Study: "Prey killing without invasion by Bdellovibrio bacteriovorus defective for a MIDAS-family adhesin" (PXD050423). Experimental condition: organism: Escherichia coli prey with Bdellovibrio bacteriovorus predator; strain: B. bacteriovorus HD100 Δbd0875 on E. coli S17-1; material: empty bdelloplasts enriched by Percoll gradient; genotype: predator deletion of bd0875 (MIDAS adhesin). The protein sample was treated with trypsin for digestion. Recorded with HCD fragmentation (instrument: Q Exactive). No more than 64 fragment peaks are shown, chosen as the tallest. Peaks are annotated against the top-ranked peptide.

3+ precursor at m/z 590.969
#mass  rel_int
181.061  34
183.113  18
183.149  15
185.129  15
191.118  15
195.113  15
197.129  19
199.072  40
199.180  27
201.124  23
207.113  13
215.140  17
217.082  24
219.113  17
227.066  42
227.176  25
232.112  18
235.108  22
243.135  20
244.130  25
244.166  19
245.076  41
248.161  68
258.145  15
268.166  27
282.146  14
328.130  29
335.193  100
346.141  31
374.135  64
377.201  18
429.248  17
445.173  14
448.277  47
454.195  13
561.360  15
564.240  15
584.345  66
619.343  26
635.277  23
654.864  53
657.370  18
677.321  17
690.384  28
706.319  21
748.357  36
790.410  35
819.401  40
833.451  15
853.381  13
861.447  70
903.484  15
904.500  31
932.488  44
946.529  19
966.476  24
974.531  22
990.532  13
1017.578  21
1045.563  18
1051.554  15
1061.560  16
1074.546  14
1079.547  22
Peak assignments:
- y2, 248.161
- y3, 335.193
- y4, 448.277
- y5, 561.360
- y10(2+), 619.343
- y11(2+), 654.864
- y12(2+), 690.384
- b2, 245.076
- b7, 853.381
- b2-H2O, 227.066
- b3-H2O, 374.135
- b4-H2O, 445.173
- a2, 217.082
- internal YRDE, 564.240
Proposed peptide: EDFAAYRDELIISTK
Confidence: 99%
Modifications: none
Elemental formula: C79H123N19O27
Theoretical neutral mass: 1769.8836 Da
Backbone bonds with an ion: 9 of 14
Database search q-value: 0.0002
Order not shown by the fragments: E1-D2, Y6-R7, D8-L10, T14-K15